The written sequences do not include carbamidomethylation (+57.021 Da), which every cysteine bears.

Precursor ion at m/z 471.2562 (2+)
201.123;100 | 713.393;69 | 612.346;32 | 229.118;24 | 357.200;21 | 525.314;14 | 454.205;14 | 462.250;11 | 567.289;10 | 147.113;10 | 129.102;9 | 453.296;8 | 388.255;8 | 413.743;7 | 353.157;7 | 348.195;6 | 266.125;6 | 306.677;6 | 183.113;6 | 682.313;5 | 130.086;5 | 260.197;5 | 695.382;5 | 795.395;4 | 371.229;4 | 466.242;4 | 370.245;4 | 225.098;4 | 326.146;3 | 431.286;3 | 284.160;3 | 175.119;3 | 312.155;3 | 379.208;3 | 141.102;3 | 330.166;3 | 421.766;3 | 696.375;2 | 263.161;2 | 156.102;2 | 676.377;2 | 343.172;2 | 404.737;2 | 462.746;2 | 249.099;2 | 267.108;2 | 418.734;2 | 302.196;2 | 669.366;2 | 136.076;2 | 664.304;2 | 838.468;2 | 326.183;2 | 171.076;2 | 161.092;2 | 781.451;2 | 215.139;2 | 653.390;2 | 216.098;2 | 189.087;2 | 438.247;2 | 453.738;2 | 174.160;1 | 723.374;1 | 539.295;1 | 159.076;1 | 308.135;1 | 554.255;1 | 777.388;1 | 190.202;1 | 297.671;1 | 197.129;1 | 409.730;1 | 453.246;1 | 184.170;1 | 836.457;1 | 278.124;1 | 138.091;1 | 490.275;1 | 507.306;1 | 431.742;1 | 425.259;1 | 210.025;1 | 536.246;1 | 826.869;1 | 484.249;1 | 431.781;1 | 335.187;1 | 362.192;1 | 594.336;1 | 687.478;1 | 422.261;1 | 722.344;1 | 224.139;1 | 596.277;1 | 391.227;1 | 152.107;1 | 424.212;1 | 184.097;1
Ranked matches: {"DLTSHQLK": "99%"}
Modified residues: none
Chemical formula: C40H68N12O14
Calculated monoisotopic mass: 940.4978 Da
Error: +0.1 ppm
Bonds covered: 7 of 7
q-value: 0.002
Source protein: Protein OS-9 homolog (YOS9, Q5ACR4)
Residues: 19-26
Taxon: Candida albicans
Precursor neutral mass: 940.498 Da
Order not fixed by the main ion series: none
Peak assignments:
- y1 +K, 147.113
- y2 +L, 260.197
- y3 +Q, 388.255
- y4 +H, 525.314
- y4++, 263.161
- y5 +S, 612.346
- y5++, 306.677
- y6 +T, 713.393
- y6++, 357.200
- y7++ +L, 413.743
- b2 +DL, 229.118
- b3 +T, 330.166
- b5 +SH, 554.255
- b6 +Q, 682.313
- b7 +L, 795.395
- y1-H2O, 129.102
- y1-NH3, 130.086
- y3-H2O, 370.245
- y3-NH3, 371.229
- y4-H2O, 507.306
- y5-H2O, 594.336
- y5-H2O++, 297.671
- y6-H2O, 695.382
- y6-H2O++, 348.195
- y7-H2O++, 404.737
- b3-H2O, 312.155
- b5-H2O, 536.246
- b6-H2O, 664.304
- b7-H2O, 777.388
- a2, 201.123
- p-H2O++, 462.250
- p-NH3++, 462.746
- int(TS-CO), 161.092
- int(TS-H2O), 171.076
- int(TS), 189.087
- int(LT-H2O), 197.129
- int(LT), 215.139
- int(SH), 225.098
- int(HQ), 266.125
- int(TSH-H2O), 308.135
- int(TSH), 326.146
- int(SHQ), 353.157
- int(HQL), 379.208
- int(TSHQ), 454.205
- int(SHQL), 466.242

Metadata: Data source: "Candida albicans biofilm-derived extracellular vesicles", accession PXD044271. Derived from Candida albicans. Sample details: strain: SC5314; material: biofilm-derived extracellular vesicles; medium: RPMI 1640 with HEPES; time: 48 h biofilm growth. The protease here was trypsin. Analysis was carried out on Q Exactive HF.